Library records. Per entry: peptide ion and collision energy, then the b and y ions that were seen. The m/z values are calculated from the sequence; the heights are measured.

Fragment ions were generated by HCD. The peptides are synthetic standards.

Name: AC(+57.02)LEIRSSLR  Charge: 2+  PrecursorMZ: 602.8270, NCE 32
| 175.12 | 100 | [y1]
| 232.08 | 79 | [b2]
| 288.20 | 7 | [y2]
| 309.69 | 2 | [y5^2]
| 345.16 | 19 | [b3]
| 366.23 | 85 | [y6^2]
| 375.24 | 6 | [y3]
| 430.75 | 4 | [y7^2]
| 459.23 | 2 | [b8^2]
| 462.27 | 26 | [y4]
| 474.20 | 17 | [b4]
| 487.29 | 15 | [y8^2]
| 567.31 | 11 | [y9^2]
| 587.29 | 3 | [b5]
| 618.37 | 2 | [y5]
| 731.45 | 3 | [y6]
| 743.39 | 11 | [b6]
| 860.49 | 3 | [y7]
| 917.45 | 12 | [b8]
| 973.58 | 3 | [y8]
| 1030.54 | 32 | [b9]

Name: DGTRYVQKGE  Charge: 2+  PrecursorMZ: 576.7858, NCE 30
| 148.06 | 2 | [y1]
| 205.08 | 16 | [y2]
| 274.10 | 3 | [b3]
| 333.18 | 42 | [y3]
| 346.67 | 3 | [b6^2]
| 410.70 | 5 | [b7^2]
| 430.20 | 4 | [b4]
| 461.24 | 8 | [y4]
| 474.75 | 6 | [b8^2]
| 490.76 | 3 | [y8^2]
| 503.26 | 36 | [b9^2]
| 519.27 | 81 | [y9^2]
| 560.30 | 3 | [y5]
| 593.27 | 7 | [b5]
| 692.34 | 52 | [b6]
| 723.37 | 3 | [y6]
| 820.39 | 100 | [b7]
| 948.49 | 15 | [b8]

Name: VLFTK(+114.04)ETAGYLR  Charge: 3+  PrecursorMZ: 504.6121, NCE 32
| 175.12 | 20 | [y1]
| 213.16 | 52 | [b2]
| 288.20 | 15 | [y2]
| 290.17 | 1 | [y5^2]
| 340.69 | 1 | [y6^2]
| 360.23 | 3 | [b3]
| 451.27 | 14 | [y3]
| 508.29 | 100 | [y4]
| 526.28 | 43 | [y8^2]
| 576.80 | 46 | [y9^2]
| 579.32 | 79 | [y5]
| 612.82 | 4 | [b10^2]
| 650.34 | 33 | [y10^2]
| 680.37 | 91 | [y6]
| 706.88 | 5 | [y11^2]
| 809.42 | 95 | [y7]
| 832.46 | 2 | [b6]
| 1051.55 | 29 | [y8]
| 1152.60 | 12 | [y9]

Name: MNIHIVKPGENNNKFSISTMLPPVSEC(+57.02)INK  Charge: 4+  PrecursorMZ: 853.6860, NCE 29
| 147.11 | 3 | [y1]
| 246.09 | 5 | [b2]
| 261.16 | 3 | [y2]
| 359.17 | 3 | [b3]
| 473.74 | 11 | [y8^2]
| 496.23 | 10 | [b4]
| 522.26 | 100 | [y9^2]
| 534.27 | 4 | [y4]
| 578.81 | 1 | [y10^2]
| 609.32 | 14 | [b5]
| 646.34 | 2 | [b17^3]
| 663.31 | 2 | [y5]
| 674.35 | 2 | [b12^2]
| 708.39 | 12 | [b6]
| 709.03 | 2 | [b19^3]
| 731.37 | 3 | [b13^2]
| 738.37 | 1 | [y13^2]
| 750.35 | 7 | [y6]
| 752.71 | 3 | [b20^3]
| 790.41 | 4 | [b21^3]
| 795.41 | 3 | [b14^2]
| 822.76 | 2 | [b22^3]
| 836.48 | 5 | [b7]
| 849.41 | 4 | [y7]
| 868.95 | 4 | [b15^2]
| 912.46 | 5 | [b16^2]
| 946.47 | 33 | [y8]
| 969.01 | 5 | [b17^2]
| 1012.52 | 2 | [b18^2]
| 1043.52 | 90 | [y9]
| 1063.05 | 5 | [b19^2]
| 1128.57 | 10 | [b20^2]
| 1147.07 | 2 | [y20^2]
| 1156.60 | 5 | [y10]
| 1185.11 | 12 | [b21^2]
| 1233.64 | 2 | [b11]
| 1347.68 | 1 | [b12]

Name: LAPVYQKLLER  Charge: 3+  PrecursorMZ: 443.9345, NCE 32
| 175.12 | 36 | [y1]
| 185.13 | 34 | [b2]
| 265.67 | 4 | [y4^2]
| 304.16 | 14 | [y2]
| 329.72 | 3 | [y5^2]
| 393.75 | 4 | [y6^2]
| 417.25 | 47 | [y3]
| 475.28 | 75 | [y7^2]
| 524.81 | 46 | [y8^2]
| 530.33 | 43 | [y4]
| 573.34 | 100 | [y9^2]
| 608.86 | 17 | [y10^2]
| 658.42 | 34 | [y5]
| 786.48 | 22 | [y6]
| 949.55 | 40 | [y7]
| 1048.61 | 6 | [y8]

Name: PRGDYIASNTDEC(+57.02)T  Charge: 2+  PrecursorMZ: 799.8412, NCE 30
| 120.07 | 6 | [y1]
| 254.16 | 9 | [b2]
| 280.10 | 100 | [y2]
| 387.20 | 3 | [b7^2]
| 409.14 | 12 | [y3]
| 426.21 | 23 | [b4]
| 430.72 | 2 | [b8^2]
| 487.74 | 4 | [b9^2]
| 524.17 | 4 | [y4]
| 538.26 | 10 | [b10^2]
| 589.27 | 26 | [b5]
| 595.78 | 44 | [b11^2]
| 625.21 | 6 | [y5]
| 660.30 | 29 | [b12^2]
| 702.36 | 76 | [b6]
| 739.26 | 4 | [y6]
| 740.31 | 11 | [b13^2]
| 773.39 | 76 | [b7]
| 826.29 | 6 | [y7]
| 860.43 | 25 | [b8]
| 897.33 | 6 | [y8]
| 974.47 | 31 | [b9]
| 1010.41 | 1 | [y9]
| 1075.52 | 15 | [b10]
| 1190.54 | 49 | [b11]
| 1319.59 | 63 | [b12]
| 1501.62 | 1 | [y13]

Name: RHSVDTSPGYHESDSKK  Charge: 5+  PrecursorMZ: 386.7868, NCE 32
| 147.11 | 36 | [y1]
| 147.59 | 20 | [b2^2]
| 181.62 | 43 | [y3^2]
| 191.10 | 26 | [b3^2]
| 199.10 | 1 | [b5^3]
| 231.79 | 8 | [y6^3]
| 240.64 | 13 | [b4^2]
| 275.21 | 13 | [y2]
| 294.17 | 43 | [b2]
| 298.15 | 100 | [b5^2]
| 313.15 | 2 | [b9^3]
| 348.67 | 14 | [b6^2]
| 362.24 | 21 | [y3]
| 381.20 | 47 | [b3]
| 383.18 | 22 | [y10^3]
| 392.19 | 3 | [b7^2]
| 415.70 | 20 | [y7^2]
| 456.21 | 3 | [b12^3]
| 477.27 | 5 | [y4]
| 480.27 | 25 | [b4]
| 497.24 | 7 | [y8^2]
| 517.24 | 1 | [y14^3]
| 525.75 | 18 | [y9^2]
| 564.30 | 14 | [y5]
| 574.27 | 18 | [y10^2]
| 595.29 | 64 | [b5]
| 617.79 | 3 | [y11^2]
| 693.34 | 16 | [y6]
| 696.34 | 10 | [b6]
| 783.37 | 3 | [b7]
| 830.40 | 14 | [y7]
| 993.46 | 2 | [y8]
| 1050.49 | 5 | [y9]

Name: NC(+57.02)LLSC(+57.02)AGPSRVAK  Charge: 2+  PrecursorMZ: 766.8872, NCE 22
| 147.11 | 24 | [y1]
| 218.15 | 22 | [y2]
| 275.08 | 64 | [b2]
| 388.16 | 72 | [b3]
| 501.25 | 42 | [b4]
| 629.85 | 34 | [y12^2]
| 657.40 | 40 | [y6]
| 693.83 | 56 | [b13^2]
| 709.87 | 45 | [y13^2]
| 714.43 | 60 | [y7]
| 785.46 | 27 | [y8]
| 819.35 | 27 | [b7]
| 945.49 | 55 | [y9]
| 1032.53 | 100 | [y10]
| 1145.61 | 53 | [y11]
| 1258.69 | 28 | [y12]
| 1315.62 | 23 | [b12]
| 1386.66 | 31 | [b13]

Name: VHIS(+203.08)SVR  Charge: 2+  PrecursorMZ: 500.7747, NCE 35
| 175.12 | 23 | [y1]
| 237.13 | 100 | [b2]
| 274.19 | 3 | [y2]
| 350.22 | 36 | [b3]
| 361.22 | 6 | [y3]
| 451.24 | 2 | [y6^2]
| 651.33 | 14 | [y4]
| 764.41 | 36 | [y5]
| 901.47 | 2 | [y6]

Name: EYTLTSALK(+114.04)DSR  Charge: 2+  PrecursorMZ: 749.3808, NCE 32
| 175.12 | 5 | [y1]
| 262.15 | 26 | [y2]
| 293.11 | 19 | [b2]
| 377.18 | 11 | [y3]
| 394.16 | 15 | [b3]
| 496.26 | 3 | [y8^2]
| 552.80 | 2 | [y9^2]
| 619.32 | 19 | [y4]
| 732.40 | 27 | [y5]
| 803.44 | 30 | [y6]
| 890.47 | 73 | [y7]
| 991.52 | 100 | [y8]
| 1104.60 | 34 | [y9]
| 1205.65 | 29 | [y10]

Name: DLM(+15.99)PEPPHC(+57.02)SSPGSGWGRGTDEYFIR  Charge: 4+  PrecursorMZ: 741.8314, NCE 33
| 175.12 | 11 | [y1]
| 229.12 | 17 | [b2]
| 288.20 | 1 | [y2]
| 376.15 | 13 | [b3]
| 435.27 | 1 | [y3]
| 566.61 | 2 | [y15^3]
| 598.33 | 4 | [y4]
| 700.34 | 2 | [y11^2]
| 723.66 | 25 | [y19^3]
| 727.38 | 10 | [y5]
| 728.85 | 2 | [y12^2]
| 756.01 | 12 | [y20^3]
| 772.37 | 2 | [y13^2]
| 788.36 | 100 | [y21^3]
| 800.88 | 6 | [y14^2]
| 842.40 | 2 | [y6]
| 849.41 | 19 | [y15^2]
| 863.72 | 3 | [y23^3]
| 892.92 | 9 | [y16^2]
| 936.44 | 16 | [y17^2]
| 950.43 | 1 | [y25^3]
| 1000.47 | 4 | [y8]
| 1016.45 | 24 | [y18^2]
| 1084.98 | 9 | [y19^2]
| 1133.51 | 9 | [y20^2]
| 1182.03 | 9 | [y21^2]

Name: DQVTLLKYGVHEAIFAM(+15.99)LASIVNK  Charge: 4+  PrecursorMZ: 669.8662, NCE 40
| 147.11 | 65 | [y1]
| 244.09 | 100 | [b2]
| 261.16 | 78 | [y2]
| 343.16 | 22 | [b3]
| 360.22 | 44 | [y3]
| 444.21 | 19 | [b4]
| 473.31 | 14 | [y4]
| 555.30 | 7 | [y10^2]
| 557.29 | 12 | [b5]
| 560.34 | 68 | [y5]
| 627.85 | 15 | [b11^2]
| 631.38 | 46 | [y6]
| 670.38 | 37 | [b6]
| 692.37 | 48 | [b12^2]
| 727.89 | 85 | [b13^2]
| 744.46 | 23 | [y7]
| 784.43 | 42 | [b14^2]
| 857.96 | 22 | [b15^2]
| 858.46 | 17 | [y16^2]
| 893.48 | 18 | [b16^2]
| 1109.60 | 10 | [y10]
| 1117.63 | 7 | [b10]

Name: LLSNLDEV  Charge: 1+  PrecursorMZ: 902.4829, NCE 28
| 227.18 | 67 | [b2]
| 314.21 | 30 | [b3]
| 362.16 | 16 | [y3]
| 428.25 | 100 | [b4]
| 541.33 | 71 | [b5]
| 656.36 | 47 | [b6]
| 676.31 | 17 | [y6]
| 785.40 | 29 | [b7]